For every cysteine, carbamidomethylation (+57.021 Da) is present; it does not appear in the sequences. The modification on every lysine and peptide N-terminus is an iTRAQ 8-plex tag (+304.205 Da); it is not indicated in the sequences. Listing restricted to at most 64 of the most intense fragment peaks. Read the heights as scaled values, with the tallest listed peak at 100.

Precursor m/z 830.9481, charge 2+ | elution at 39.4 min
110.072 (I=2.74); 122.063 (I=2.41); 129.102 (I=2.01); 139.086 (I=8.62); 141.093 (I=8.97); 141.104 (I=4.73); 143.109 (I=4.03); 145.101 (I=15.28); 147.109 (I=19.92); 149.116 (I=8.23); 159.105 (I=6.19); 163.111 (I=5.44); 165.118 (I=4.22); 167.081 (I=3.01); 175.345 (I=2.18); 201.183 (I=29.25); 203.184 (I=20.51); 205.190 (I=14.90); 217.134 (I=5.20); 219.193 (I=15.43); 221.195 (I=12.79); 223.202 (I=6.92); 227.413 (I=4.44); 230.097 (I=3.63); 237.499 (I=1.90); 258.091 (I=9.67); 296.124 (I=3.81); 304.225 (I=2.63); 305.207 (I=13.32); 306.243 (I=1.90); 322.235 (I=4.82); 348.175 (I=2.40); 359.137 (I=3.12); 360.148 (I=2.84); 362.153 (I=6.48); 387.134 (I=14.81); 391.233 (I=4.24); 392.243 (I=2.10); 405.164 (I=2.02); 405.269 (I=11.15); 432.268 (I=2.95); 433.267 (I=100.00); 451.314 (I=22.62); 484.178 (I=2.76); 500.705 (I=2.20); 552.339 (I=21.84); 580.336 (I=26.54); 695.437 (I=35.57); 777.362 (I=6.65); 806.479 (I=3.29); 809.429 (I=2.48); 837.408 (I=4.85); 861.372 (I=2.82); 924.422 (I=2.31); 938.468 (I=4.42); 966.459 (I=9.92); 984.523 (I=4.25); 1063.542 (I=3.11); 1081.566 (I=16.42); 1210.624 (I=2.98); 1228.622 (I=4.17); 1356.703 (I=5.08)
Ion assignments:
int(PC): 258.09
a1: 405.27
b1: 433.27
y1: 451.31
a2: 552.34
b2: 580.34
y3: 695.44
y4-H2O: 806.48
b4: 837.41
a5: 938.47
b5: 966.46
y5: 984.52
y6-H2O: 1063.54
y6: 1081.57
y7-H2O: 1210.62
y7: 1228.62
Putative IDs:
1. QFPCEPFK (prob. 99%)
Bond coverage: 6 of 7
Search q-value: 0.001
Neutral mass: 1659.882 Da
Residues the ladder does not order: P6-F7

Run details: Taxonomy: Capra hircus. The study compares ovarian protein abundance between prepubertal and pubertal goats of an indigenous breed to find proteins linked to puberty onset. Left ovaries from three prepubertal and three pubertal goats were labelled with iTRAQ, pooled and analysed together by LC-MS/MS. Digested with trypsin. MS used: Q Exactive HF.